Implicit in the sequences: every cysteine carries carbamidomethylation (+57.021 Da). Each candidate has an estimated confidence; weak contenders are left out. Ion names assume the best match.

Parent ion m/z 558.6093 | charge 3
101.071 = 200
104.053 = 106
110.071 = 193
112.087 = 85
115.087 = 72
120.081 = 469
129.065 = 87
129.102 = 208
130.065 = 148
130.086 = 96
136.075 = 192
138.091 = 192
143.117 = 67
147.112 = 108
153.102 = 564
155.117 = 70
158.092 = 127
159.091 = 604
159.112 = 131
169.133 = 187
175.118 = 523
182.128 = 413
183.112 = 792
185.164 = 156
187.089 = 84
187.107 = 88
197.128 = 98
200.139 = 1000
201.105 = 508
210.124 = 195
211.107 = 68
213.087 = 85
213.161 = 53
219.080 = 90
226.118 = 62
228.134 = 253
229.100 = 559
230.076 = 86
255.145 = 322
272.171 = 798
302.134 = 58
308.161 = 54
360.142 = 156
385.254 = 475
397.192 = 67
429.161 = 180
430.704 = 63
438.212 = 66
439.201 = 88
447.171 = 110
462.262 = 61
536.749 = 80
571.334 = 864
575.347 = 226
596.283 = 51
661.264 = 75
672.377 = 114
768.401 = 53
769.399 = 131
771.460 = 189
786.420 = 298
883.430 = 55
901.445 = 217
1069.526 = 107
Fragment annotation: y1 +R 175.118; y2 +P 272.171; y3 +L 385.254; y4 +W 571.334; y5 +T 672.377; y6 +N 786.420; y7 +D 901.445; b2 +QV 228.134; y1-NH3 158.092; y2-NH3 255.145; y6-NH3 769.399; y7-H2O 883.430; y9-H2O 1069.526; b2-H2O 210.124; b2-NH3 211.107; b3-NH3 308.161; b4-H2O 438.212; b4-NH3 439.201; a1 101.071; a2 200.139; internal SV-CO 159.112; internal VP-CO 169.133; internal SV 187.107; internal VP 197.128; internal PM-CO 201.105; internal MS 219.080; internal PM 229.100; internal DN 230.076; internal SVD 302.134; internal PMM 360.142; internal PMMS 447.171; internal PMMSVD 661.264; Imm-M 104.053; Imm-R-NH3 112.087; Imm-W 159.091
Peptide call: QVPMMSVDNTWLPR
Certainty: 0.99
Modified residues: none | Precursor mass error: -0.3 ppm | Matched intensity: 64% | Backbone bonds with an ion: 8 of 13 | Precursor neutral mass: 1672.806 Da | Stretches of unproven order: Q1-V2, P3-V7

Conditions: The sample was obtained from Saccharomycopsis capsularis. Sample details: strain: NRRL Y-17639; genotype: tRNA-Leu(CAG) deletion; material: cells; treatment: sporulation condition; medium: YM agar; time: 24 days at 25 °C. Digested with trypsin. The mass spectrometer was Q Exactive. Fragment peaks have been charge-reduced to 1+ wherever their charge could be determined.